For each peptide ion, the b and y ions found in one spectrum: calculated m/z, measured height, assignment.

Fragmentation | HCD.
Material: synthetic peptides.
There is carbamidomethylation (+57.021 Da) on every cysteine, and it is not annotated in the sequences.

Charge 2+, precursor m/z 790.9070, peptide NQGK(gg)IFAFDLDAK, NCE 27
[147.11, 13] [y(1)]
[218.15, 29] [y(2)]
[243.11, 43] [b(2)]
[300.13, 8] [b(3)]
[333.18, 12] [y(3)]
[446.26, 15] [y(4)]
[542.27, 24] [b(4)]
[561.29, 20] [y(5)]
[641.35, 5] [y(10)^2]
[655.35, 25] [b(5)]
[669.86, 15] [y(11)^2]
[708.36, 27] [y(6)]
[733.89, 25] [y(12)^2]
[779.39, 48] [y(7)]
[802.42, 14] [b(6)]
[873.46, 6] [b(7)]
[926.46, 100] [y(8)]
[1020.53, 9] [b(8)]
[1039.55, 80] [y(9)]
[1248.64, 7] [b(10)]
[1281.68, 11] [y(10)]
[1338.71, 72] [y(11)]

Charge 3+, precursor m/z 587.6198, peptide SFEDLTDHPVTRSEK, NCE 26
[235.11, 22] [b(2)]
[364.15, 3] [b(3)]
[408.73, 3] [y(7)^2]
[477.26, 8] [y(8)^2]
[479.18, 2] [b(4)]
[534.78, 3] [y(9)^2]
[585.30, 12] [y(10)^2]
[641.84, 12] [y(11)^2]
[699.35, 35] [y(12)^2]
[763.88, 100] [y(13)^2]
[816.46, 7] [y(7)]
[837.41, 3] [y(14)^2]
[953.52, 3] [y(8)]

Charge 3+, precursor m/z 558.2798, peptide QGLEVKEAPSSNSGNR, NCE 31
[175.12, 5] [y(1)]
[186.09, 11] [b(2)]
[289.16, 2] [y(2)]
[299.17, 11] [b(3)]
[317.65, 3] [y(6)^2]
[346.18, 20] [y(3)]
[409.69, 100] [y(8)^2]
[433.22, 41] [y(4)]
[445.21, 11] [y(9)^2]
[527.28, 5] [b(5)]
[547.26, 47] [y(5)]
[573.78, 21] [y(11)^2]
[623.31, 15] [y(12)^2]
[634.29, 50] [y(6)]
[687.83, 12] [y(13)^2]
[721.32, 67] [y(7)]
[744.38, 11] [y(14)^2]
[772.89, 18] [y(15)^2]
[818.38, 94] [y(8)]
[855.46, 6] [b(8)]
[889.41, 21] [y(9)]
[1018.45, 18] [y(10)]
[1146.55, 5] [y(11)]

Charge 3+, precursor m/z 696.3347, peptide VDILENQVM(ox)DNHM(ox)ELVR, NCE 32
[175.12, 64] [y(1)]
[215.10, 87] [b(2)]
[274.19, 23] [y(2)]
[328.19, 100] [b(3)]
[387.27, 25] [y(3)]
[400.71, 3] [y(6)^2]
[441.27, 11] [b(4)]
[457.73, 6] [y(7)^2]
[515.24, 8] [y(8)^2]
[516.31, 23] [y(4)]
[588.76, 26] [y(9)^2]
[638.29, 35] [y(10)^2]
[663.35, 22] [y(5)]
[684.36, 3] [b(6)]
[702.32, 15] [y(11)^2]
[759.35, 49] [y(12)^2]
[800.41, 21] [y(6)]
[812.41, 3] [b(7)]
[823.87, 43] [y(13)^2]
[880.41, 46] [y(14)^2]
[914.45, 20] [y(7)]
[936.95, 7] [y(15)^2]
[994.46, 9] [y(16)^2]
[1029.48, 21] [y(8)]
[1176.51, 25] [y(9)]
[1275.58, 14] [y(10)]

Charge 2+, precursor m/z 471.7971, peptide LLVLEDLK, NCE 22
[227.18, 54] [b(2)]
[260.20, 7] [y(2)]
[326.24, 9] [b(3)]
[358.71, 5] [y(6)^2]
[375.22, 2] [y(3)]
[415.26, 2] [y(7)^2]
[439.33, 1] [b(4)]
[504.27, 7] [y(4)]
[617.35, 28] [y(5)]
[683.40, 2] [b(6)]
[716.42, 100] [y(6)]
[829.50, 11] [y(7)]

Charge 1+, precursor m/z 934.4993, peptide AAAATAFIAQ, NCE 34
[143.08, 25] [b(2)]
[147.08, 24] [y(1)]
[214.12, 85] [b(3)]
[218.11, 11] [y(2)]
[285.16, 80] [b(4)]
[386.20, 85] [b(5)]
[457.24, 100] [b(6)]
[604.31, 45] [b(7)]
[717.39, 11] [b(8)]

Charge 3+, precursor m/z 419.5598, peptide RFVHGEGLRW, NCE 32
[205.10, 2] [y(1)]
[270.66, 37] [b(4)^2]
[299.17, 13] [b(5)^2]
[304.18, 17] [b(2)]
[361.20, 3] [y(2)]
[363.69, 6] [b(6)^2]
[392.20, 7] [b(7)^2]
[403.25, 100] [b(3)]
[427.72, 11] [y(7)^2]
[531.30, 60] [y(4)]
[540.30, 7] [b(4)]
[597.33, 2] [b(5)]
[660.35, 14] [y(5)]
[717.37, 65] [y(6)]
[783.39, 1] [b(7)]
[854.43, 3] [y(7)]

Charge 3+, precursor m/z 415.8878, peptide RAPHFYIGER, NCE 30
[175.12, 31] [y(1)]
[228.15, 10] [b(2)]
[231.63, 68] [b(4)^2]
[304.16, 2] [y(2)]
[305.17, 35] [b(5)^2]
[325.20, 20] [b(3)]
[361.18, 40] [y(3)]
[386.70, 12] [b(6)^2]
[461.23, 3] [y(7)^2]
[462.26, 100] [b(4)]
[471.75, 1] [b(8)^2]
[474.27, 67] [y(4)]
[609.33, 10] [b(5)]
[637.33, 83] [y(5)]
[772.39, 4] [b(6)]
[784.40, 40] [y(6)]

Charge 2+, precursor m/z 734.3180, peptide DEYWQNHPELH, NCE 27
[156.08, 100] [y(1)]
[245.08, 61] [b(2)]
[269.16, 29] [y(2)]
[398.20, 7] [y(3)]
[408.14, 54] [b(3)]
[437.71, 2] [y(7)^2]
[495.26, 93] [y(4)]
[530.75, 52] [y(8)^2]
[594.22, 15] [b(4)]
[612.28, 84] [y(9)^2]
[632.32, 24] [y(5)]
[676.80, 19] [y(10)^2]
[722.28, 5] [b(5)]
[746.36, 42] [y(6)]
[836.32, 5] [b(6)]
[874.42, 36] [y(7)]
[973.38, 26] [b(7)]
[1060.50, 37] [y(8)]
[1199.48, 13] [b(9)]
[1223.56, 11] [y(9)]
[1312.56, 21] [b(10)]

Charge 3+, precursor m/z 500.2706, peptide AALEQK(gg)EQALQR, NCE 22
[143.08, 20] [b(2)]
[175.12, 5] [y(1)]
[208.63, 2] [y(3)^2]
[256.17, 10] [b(3)]
[303.18, 10] [y(2)]
[308.18, 4] [y(5)^2]
[372.70, 2] [y(6)^2]
[378.21, 3] [b(6)^2]
[385.21, 6] [b(4)]
[416.26, 22] [y(3)]
[442.73, 5] [b(7)^2]
[487.30, 35] [y(4)]
[493.77, 11] [y(7)^2]
[506.76, 6] [b(8)^2]
[513.27, 4] [b(5)]
[542.28, 5] [b(9)^2]
[557.80, 24] [y(8)^2]
[615.36, 25] [y(5)]
[622.32, 35] [y(9)^2]
[678.87, 100] [y(10)^2]
[714.38, 18] [y(11)^2]
[744.40, 9] [y(6)]
[755.40, 4] [b(6)]
[884.45, 4] [b(7)]
[986.54, 2] [y(7)]

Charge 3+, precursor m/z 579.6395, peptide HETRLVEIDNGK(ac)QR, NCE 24
[175.12, 3] [y(1)]
[267.11, 15] [b(2)]
[319.17, 2] [b(5)^2]
[368.71, 16] [b(6)^2]
[433.23, 35] [b(7)^2]
[436.73, 4] [y(7)^2]
[489.77, 27] [b(8)^2]
[530.30, 14] [y(4)]
[547.29, 64] [b(9)^2]
[604.31, 14] [b(10)^2]
[644.35, 29] [y(5)]
[717.87, 3] [b(12)^2]
[735.90, 68] [y(12)^2]
[736.41, 28] [b(6)]
[759.37, 27] [y(6)]
[781.90, 4] [b(13)^2]
[800.43, 100] [y(13)^2]
[865.45, 10] [b(7)]
[872.46, 14] [y(7)]
[978.54, 4] [b(8)]
[1001.50, 5] [y(8)]

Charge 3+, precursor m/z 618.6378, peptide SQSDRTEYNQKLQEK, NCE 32
[147.11, 15] [y(1)]
[216.10, 40] [b(2)]
[276.16, 11] [y(2)]
[303.13, 3] [b(3)]
[323.20, 2] [y(5)^2]
[402.68, 4] [b(7)^2]
[404.21, 9] [y(3)]
[418.16, 1] [b(4)]
[444.25, 7] [y(7)^2]
[484.21, 2] [b(8)^2]
[517.30, 28] [y(4)]
[525.78, 13] [y(8)^2]
[541.23, 3] [b(9)^2]
[574.26, 2] [b(5)]
[605.26, 3] [b(10)^2]
[640.83, 1] [y(10)^2]
[645.39, 20] [y(5)]
[669.31, 2] [b(11)^2]
[675.31, 2] [b(6)]
[718.88, 8] [y(11)^2]
[725.85, 7] [b(12)^2]
[773.45, 9] [y(6)]
[776.39, 11] [y(12)^2]
[789.88, 6] [b(13)^2]
[804.35, 30] [b(7)]
[819.91, 100] [y(13)^2]
[854.40, 6] [b(14)^2]
[883.94, 3] [y(14)^2]
[887.49, 11] [y(7)]
[967.41, 12] [b(8)]
[1050.56, 3] [y(8)]
[1081.45, 11] [b(9)]
[1209.51, 7] [b(10)]